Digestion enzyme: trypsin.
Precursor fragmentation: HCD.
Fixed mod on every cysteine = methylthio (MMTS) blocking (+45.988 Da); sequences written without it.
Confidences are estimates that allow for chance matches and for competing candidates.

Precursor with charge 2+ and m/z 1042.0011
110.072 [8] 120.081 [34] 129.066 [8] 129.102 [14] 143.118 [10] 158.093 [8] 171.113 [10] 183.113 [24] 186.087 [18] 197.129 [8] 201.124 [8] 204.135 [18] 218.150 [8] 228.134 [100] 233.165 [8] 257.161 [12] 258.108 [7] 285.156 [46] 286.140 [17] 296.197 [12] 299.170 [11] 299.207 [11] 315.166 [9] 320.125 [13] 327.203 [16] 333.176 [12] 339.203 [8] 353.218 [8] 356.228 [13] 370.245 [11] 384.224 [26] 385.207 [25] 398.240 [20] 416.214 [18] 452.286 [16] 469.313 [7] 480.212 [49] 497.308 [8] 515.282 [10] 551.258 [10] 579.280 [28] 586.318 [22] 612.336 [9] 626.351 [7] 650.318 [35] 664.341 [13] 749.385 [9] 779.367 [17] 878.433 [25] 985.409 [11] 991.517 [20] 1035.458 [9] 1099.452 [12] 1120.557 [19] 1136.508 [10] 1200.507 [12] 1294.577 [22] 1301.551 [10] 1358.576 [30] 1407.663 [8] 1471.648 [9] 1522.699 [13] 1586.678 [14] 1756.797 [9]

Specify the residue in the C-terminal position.
Lysine, K.

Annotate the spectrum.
{"b2": 129.066, "y1-H2O": 129.102, "internal AV-CO": 143.118, "internal AV": 171.113, "y2": 204.135, "b3": 228.134, "internal GID": 286.140, "a4": 299.207, "y3-H2O": 315.166, "b4": 327.203, "y3": 333.176, "a5": 356.228, "b5": 384.224, "internal VGID": 385.207, "y4-CH4SO": 416.214, "a6": 469.313, "y4": 480.212, "b6": 497.308, "y5-CH4SO": 515.282, "y5": 579.280, "y6-CH4SO": 586.318, "b7": 612.336, "y6": 650.318, "y7": 749.385, "y9": 985.409, "y10-CH4SO": 1035.458, "y10": 1099.452, "y11-CH4SO": 1136.508, "y11": 1200.507, "y13-CH4SO": 1294.577, "y12": 1301.551, "y13": 1358.576, "y14-CH4SO": 1407.663, "y14": 1471.648, "y15": 1586.678, "y17": 1756.797}

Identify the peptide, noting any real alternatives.
- GAVVGIDLGTTNSCVAVM(ox)EGK | 99%

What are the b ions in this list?
b2, b3, b4, b5, b6 and b7.

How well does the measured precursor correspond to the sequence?
The error is +3.9 ppm relative to the theoretical m/z of 1041.9971.

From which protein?
Stress-70 protein, mitochondrial (HSPA9, P38646, Homo sapiens), residues 53 to 73.